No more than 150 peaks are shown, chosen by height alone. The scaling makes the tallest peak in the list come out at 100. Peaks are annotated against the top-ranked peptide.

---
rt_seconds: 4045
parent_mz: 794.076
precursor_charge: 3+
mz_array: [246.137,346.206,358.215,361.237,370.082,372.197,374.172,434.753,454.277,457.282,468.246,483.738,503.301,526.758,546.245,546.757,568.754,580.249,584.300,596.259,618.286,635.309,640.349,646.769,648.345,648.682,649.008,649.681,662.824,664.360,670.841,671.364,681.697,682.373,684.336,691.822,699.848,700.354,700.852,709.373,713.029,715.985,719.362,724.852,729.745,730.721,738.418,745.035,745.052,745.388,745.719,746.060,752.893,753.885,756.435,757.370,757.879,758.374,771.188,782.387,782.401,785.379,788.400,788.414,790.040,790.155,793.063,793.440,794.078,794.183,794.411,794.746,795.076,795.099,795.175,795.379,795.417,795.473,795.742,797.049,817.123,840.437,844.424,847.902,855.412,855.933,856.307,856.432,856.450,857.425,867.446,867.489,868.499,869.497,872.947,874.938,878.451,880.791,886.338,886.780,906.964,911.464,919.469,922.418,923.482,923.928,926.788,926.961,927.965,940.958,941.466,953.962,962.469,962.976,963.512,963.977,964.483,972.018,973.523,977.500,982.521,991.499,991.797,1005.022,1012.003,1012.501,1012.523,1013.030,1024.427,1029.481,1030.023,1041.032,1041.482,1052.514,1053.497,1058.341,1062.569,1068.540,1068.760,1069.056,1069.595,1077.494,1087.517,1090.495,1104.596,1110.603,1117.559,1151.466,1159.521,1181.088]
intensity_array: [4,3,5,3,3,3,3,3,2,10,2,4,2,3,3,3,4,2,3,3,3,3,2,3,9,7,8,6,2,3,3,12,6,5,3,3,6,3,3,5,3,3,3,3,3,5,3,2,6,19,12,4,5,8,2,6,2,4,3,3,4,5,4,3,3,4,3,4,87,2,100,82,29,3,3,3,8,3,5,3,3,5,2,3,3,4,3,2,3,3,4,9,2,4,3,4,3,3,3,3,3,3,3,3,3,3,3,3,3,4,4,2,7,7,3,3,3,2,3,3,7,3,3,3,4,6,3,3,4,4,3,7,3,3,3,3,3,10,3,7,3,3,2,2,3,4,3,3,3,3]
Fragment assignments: 671.364 is y7 | 867.489 is y9 +PV | 982.521 is y10 +D | 1110.603 is y11 +K | 670.841 is y13^2+ +DD | 926.961 is y17^2+ | 962.469 is y18^2+ +A | 1012.003 is y19^2+ +V | 1068.540 is y20^2+ +L | 745.052 is y21^3+ +P | 358.215 is b3 +FPL | 457.282 is b4 +V | 756.435 is b7 +ADL | 699.848 is b12^2+ | 757.370 is b13^2+ +D | 855.412 is b15^2+ +PV | 1117.559 is b21^2+ | 953.962 is y18-NH3^2+ | 738.418 is b7-H2O | 788.400 is precursor-NH3^3+ | 794.078 is precursor^3+ | 468.246 is internal PATTP | 700.354 is b12^2+ 13C | 700.852 is b12^2+ 13C2 | 794.411 is precursor^3+ 13C | 794.746 is precursor^3+ 13C2 | 795.076 is precursor^3+ 13C3 | 868.499 is y9 13C | 962.976 is y18^2+ 13C | 1012.501 is y19^2+ 13C
Peptide call: FPLVADLFHDDKDPVPATTPGK, 0.90
Mods: none; Monoisotopic mass: 2379.2111 Da; Bond coverage: 12 of 21; Source protein: Unconventional myosin-Vb (MYO5B, Q9ULV0); Neutral mass: 2379.206 Da

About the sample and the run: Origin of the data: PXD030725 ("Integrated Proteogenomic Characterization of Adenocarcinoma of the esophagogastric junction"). Sample source (organism): Homo sapiens. Experimental condition: material: esophagogastric junction tissue. Digestion was done with trypsin. Instrument | autoflex.